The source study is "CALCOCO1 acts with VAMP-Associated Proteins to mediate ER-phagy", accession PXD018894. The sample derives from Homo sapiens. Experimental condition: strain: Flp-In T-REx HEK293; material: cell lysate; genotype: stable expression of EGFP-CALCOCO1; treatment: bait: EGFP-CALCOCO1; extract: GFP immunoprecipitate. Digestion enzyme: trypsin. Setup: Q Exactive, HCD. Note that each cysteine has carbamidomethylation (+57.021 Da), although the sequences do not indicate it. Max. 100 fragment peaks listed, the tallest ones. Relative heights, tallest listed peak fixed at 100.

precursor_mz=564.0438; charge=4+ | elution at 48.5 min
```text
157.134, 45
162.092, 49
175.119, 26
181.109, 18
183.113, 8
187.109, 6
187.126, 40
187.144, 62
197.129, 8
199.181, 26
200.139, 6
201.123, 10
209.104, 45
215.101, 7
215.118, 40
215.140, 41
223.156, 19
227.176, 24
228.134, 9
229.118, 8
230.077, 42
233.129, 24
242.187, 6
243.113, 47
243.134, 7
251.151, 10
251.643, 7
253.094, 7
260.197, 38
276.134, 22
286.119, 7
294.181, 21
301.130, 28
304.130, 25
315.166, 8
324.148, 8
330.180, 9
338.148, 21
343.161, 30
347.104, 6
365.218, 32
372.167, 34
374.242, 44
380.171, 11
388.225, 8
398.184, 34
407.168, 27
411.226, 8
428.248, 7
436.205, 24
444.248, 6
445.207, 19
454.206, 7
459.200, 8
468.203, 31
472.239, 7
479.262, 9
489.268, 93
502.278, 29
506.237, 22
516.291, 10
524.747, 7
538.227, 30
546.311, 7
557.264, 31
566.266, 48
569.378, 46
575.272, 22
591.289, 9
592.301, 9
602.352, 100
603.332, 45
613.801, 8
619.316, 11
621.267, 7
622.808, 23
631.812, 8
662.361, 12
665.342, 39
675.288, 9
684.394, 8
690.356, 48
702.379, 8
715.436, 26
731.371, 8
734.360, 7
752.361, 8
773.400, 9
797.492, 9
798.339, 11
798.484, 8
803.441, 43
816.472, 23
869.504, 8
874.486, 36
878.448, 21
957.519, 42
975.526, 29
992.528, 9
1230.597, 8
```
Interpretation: [Acetyl]-FAHIDGDHLTLLNVYHAFK
Reliability: 80%
Neutral mass: 2252.146 Da
Peak assignments: y2 (294.18); y3 (365.22); y3^2 (183.11); y4 (502.28); y4^2 (251.64); y5 (665.34); y7 (878.45); y10^2 (603.33); b3 (398.18); b7 (798.34); b8^2 (468.20); b9^2 (524.75); b10^2 (575.27); b11^2 (631.81); b2-18 (243.11); b3-18 (380.17); b8-18^2 (459.20); b10-18^2 (566.27); b11-18^2 (622.81); a1 (162.09); a2 (233.13); internal YHA (372.17)